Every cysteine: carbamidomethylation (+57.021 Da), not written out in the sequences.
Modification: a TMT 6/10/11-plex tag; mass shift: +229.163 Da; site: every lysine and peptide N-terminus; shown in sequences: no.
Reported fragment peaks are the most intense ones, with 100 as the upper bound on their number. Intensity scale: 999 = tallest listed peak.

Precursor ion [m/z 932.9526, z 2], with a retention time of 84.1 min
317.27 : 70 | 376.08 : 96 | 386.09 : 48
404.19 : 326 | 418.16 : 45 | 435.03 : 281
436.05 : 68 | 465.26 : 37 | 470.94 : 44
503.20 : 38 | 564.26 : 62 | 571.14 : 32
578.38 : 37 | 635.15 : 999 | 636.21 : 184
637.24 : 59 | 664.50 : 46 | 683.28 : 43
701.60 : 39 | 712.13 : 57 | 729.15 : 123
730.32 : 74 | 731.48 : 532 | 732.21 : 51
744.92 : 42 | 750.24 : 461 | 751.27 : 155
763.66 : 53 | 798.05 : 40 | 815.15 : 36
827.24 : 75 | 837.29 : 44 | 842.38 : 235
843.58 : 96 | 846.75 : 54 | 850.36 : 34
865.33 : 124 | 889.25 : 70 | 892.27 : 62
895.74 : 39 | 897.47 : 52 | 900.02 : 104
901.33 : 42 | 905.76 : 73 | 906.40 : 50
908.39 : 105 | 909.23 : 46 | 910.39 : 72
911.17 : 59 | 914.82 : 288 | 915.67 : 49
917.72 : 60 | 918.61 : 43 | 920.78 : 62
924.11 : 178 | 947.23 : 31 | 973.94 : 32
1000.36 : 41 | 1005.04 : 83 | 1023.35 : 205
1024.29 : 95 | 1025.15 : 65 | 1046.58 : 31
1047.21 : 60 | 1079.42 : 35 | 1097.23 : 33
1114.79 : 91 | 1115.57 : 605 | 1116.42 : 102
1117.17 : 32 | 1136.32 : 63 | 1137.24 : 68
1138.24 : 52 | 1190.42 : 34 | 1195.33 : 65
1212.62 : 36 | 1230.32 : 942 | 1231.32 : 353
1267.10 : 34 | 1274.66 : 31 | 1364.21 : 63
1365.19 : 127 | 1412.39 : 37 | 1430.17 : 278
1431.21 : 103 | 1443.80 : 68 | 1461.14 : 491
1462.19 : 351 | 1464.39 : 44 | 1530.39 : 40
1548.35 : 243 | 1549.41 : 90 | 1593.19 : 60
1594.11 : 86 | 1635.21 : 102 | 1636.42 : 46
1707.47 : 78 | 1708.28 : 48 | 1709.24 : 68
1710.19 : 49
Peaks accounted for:
435.03	y3 +YPR
564.26	y4 +E
635.15	y5 +A
750.24	y6 +D
865.33	y7 +D
1023.35	y9 +SA
1136.32	y10 +L
731.48	y13^2 +PPM
1548.35	y14 +S
317.27	b1 +S
404.19	b2 +S
729.15	b5 +PPM
842.38	b6 +L
1000.36	b8 +SA
1115.57	b9 +D
1230.32	b10 +D
418.16	y3-NH3
732.21	y6-H2O
386.09	b2-H2O
1412.39	b12-H2O
376.08	a2
901.33	a7
924.11	precursor-H2O^2
436.05	y3 iso1
636.21	y5 iso1
730.32	b5 iso1
751.27	y6 iso1
1024.29	y9 iso1
1116.42	b9 iso1
1231.32	b10 iso1
1549.41	y14 iso1
Peptide call: SSPPMLSADDAEYPR, high
Intensity explained: 58%
Backbone bonds with an ion: 9 of 14
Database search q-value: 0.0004
Order not fixed by the main ion series: P3-M5, S7-A8, Y13-R15

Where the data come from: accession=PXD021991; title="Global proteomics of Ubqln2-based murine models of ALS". The study covers Homo sapiens and Mus musculus. Proteins were cut into peptides with trypsin. The fragmentation method was CID. Fragments were measured at unit resolution, so match them within 0.5 m/z.